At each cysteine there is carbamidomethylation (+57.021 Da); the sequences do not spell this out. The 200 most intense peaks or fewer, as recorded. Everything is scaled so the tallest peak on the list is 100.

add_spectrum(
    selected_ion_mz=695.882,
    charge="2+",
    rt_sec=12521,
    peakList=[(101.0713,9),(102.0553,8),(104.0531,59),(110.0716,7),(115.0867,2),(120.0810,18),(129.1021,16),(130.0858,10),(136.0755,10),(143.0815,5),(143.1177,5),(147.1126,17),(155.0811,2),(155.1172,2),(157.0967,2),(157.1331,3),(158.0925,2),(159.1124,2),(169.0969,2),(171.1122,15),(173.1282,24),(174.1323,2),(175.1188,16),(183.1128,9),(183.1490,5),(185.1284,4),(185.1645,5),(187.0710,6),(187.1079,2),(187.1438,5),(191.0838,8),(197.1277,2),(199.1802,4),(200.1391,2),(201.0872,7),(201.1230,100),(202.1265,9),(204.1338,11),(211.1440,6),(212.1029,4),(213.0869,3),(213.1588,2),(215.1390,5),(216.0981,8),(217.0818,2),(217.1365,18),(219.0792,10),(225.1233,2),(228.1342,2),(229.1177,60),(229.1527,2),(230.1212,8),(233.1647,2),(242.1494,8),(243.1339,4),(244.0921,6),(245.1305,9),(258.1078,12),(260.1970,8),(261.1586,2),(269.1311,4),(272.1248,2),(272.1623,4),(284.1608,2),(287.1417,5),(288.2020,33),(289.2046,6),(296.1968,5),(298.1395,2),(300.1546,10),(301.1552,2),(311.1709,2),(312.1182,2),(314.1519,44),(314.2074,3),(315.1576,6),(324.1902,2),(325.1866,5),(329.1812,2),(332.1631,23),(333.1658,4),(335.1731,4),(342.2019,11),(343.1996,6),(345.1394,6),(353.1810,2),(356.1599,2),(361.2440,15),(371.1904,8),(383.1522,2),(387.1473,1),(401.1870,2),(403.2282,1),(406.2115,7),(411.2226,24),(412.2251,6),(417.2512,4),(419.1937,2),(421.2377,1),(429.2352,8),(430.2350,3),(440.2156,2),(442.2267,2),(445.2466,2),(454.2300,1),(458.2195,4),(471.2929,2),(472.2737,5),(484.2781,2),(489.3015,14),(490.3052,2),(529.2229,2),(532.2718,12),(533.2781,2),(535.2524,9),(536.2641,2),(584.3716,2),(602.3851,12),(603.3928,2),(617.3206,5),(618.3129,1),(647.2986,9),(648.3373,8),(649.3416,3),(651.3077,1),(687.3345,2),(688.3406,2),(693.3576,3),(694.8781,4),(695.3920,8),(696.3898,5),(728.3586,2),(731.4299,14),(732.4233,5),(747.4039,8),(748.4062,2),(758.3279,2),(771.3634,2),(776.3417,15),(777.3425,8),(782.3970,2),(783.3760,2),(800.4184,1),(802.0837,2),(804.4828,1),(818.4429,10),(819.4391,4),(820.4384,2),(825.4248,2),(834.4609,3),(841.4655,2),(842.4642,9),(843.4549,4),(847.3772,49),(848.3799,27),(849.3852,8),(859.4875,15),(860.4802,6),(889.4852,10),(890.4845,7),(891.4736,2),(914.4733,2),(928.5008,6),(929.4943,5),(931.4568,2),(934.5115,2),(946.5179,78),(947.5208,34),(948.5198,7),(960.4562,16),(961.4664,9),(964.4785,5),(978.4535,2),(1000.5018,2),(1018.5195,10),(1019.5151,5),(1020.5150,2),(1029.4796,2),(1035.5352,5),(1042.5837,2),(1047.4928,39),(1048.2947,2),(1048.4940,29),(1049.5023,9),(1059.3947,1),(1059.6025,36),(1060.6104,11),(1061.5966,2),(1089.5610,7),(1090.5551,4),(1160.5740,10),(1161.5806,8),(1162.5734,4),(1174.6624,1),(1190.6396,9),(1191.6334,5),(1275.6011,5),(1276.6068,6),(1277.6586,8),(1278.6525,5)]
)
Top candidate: LSMLSQEIQTLK
Estimated probability: 0.99
Formula: C60H107N15O20S | Share of listed intensity explained: 47% | Taxon: Homo sapiens | Order not fixed by the main ion series: L1-S2
Annotated peaks:
- 101.0713: immonium Q
- 102.0553: immonium E
- 104.0531: immonium M
- 129.1021: y1-18
- 130.0858: y1-17
- 147.1126: y1
- 173.1282: a2
- 174.1323: a2 M+1
- 183.1128: b2-18
- 187.1438: int(TL-28)
- 191.0838: int(SM-28)
- 197.1277: int(TL-18)
- 201.1230: b2
- 202.1265: b2 M+1
- 215.1390: int(TL)
- 216.0981: int(SQ)
- 217.1365: int(ML-28)
- 219.0792: int(SM)
- 225.1233: int(EI-18)
- 242.1494: int(IQ)
- 243.1339: int(EI)
- 245.1305: int(ML)
- 258.1078: int(QE)
- 260.1970: y2
- 311.1709: int(LSQ-18)
- 314.1519: b3-18
- 315.1576: b3-18 M+1
- 325.1866: int(IQT-18)
- 329.1812: int(LSQ)
- 332.1631: b3
- 333.1658: b3 M+1
- 343.1996: int(IQT)
- 345.1394: int(SQE)
- 353.1810: int(QEI-18)
- 361.2440: y3
- 371.1904: int(QEI)
- 417.2512: a4
- 419.1937: int(SMLS)
- 421.2377: y7-18(2+)
- 445.2466: b4
- 471.2929: y4-18
- 472.2737: y4-17
- 489.3015: y4
- 490.3052: y4 M+1
- 584.3716: y5-18
- 602.3851: y5
- 603.3928: y5 M+1
- 731.4299: y6
- 771.3634: b7-18
- 842.4642: y7-17
- 859.4875: y7
- 928.5008: y8-18
- 946.5179: y8
- 947.5208: y8 M+1
- 948.5198: y8 M+2
- 1042.5837: y9-17
- 1059.6025: y9
- 1060.6104: y9 M+1
- 1190.6396: y10
- 1191.6334: y10 M+1

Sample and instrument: Biological source: Homo sapiens. Sample details: material: cell line; strain: TYKNUCP. The sample was digested using trypsin. MS2 fragmentation method: HCD.